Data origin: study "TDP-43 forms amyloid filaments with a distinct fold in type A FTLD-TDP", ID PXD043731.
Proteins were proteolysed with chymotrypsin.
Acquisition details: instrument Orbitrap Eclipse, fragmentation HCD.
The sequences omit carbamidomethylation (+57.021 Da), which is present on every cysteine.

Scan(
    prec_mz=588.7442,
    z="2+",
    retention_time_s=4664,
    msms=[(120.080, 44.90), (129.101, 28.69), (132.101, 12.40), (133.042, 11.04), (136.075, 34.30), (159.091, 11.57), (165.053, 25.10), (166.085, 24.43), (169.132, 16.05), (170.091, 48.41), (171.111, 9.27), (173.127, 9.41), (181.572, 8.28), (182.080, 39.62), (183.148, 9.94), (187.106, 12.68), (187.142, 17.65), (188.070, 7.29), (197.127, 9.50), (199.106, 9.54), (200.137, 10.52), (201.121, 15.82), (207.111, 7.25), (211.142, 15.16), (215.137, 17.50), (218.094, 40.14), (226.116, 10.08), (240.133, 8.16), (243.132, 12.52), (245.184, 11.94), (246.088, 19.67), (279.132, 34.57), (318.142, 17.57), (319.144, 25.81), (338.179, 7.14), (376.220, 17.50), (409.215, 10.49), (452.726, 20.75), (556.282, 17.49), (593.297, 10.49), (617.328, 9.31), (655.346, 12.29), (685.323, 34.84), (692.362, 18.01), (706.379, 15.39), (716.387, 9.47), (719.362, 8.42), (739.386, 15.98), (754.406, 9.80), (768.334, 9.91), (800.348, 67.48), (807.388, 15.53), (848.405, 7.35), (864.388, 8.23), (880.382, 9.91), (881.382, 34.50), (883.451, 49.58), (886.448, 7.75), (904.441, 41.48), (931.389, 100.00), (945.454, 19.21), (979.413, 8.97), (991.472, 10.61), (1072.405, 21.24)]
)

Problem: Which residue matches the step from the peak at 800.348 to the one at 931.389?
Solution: Observed 131.041, residue mass 131.040, matched to methionine (M).

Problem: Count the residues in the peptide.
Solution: It has 9 residues.

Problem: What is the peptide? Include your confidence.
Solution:
- NMMDEFARY, 0.99

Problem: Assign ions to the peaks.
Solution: imm F 120.080 | imm Y 136.075 | y1 182.080 | a2 218.094 | b2 246.088 | y2 338.179 | y3 409.215 | y4 556.282 | y5 685.323 | y6 800.348 | y7 931.389

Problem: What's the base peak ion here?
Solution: The m/z 931.389 peak is y7, meaning the last 7 residues (MDEFARY), charge 1+.

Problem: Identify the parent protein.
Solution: Guided entry of tail-anchored proteins factor 1 (GET1, O00258), residues 64 to 72.

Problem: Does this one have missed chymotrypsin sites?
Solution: 1 found, after F6.

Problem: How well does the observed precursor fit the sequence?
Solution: Taking 588.7443 as the calculated m/z, the error equals -0.1 ppm.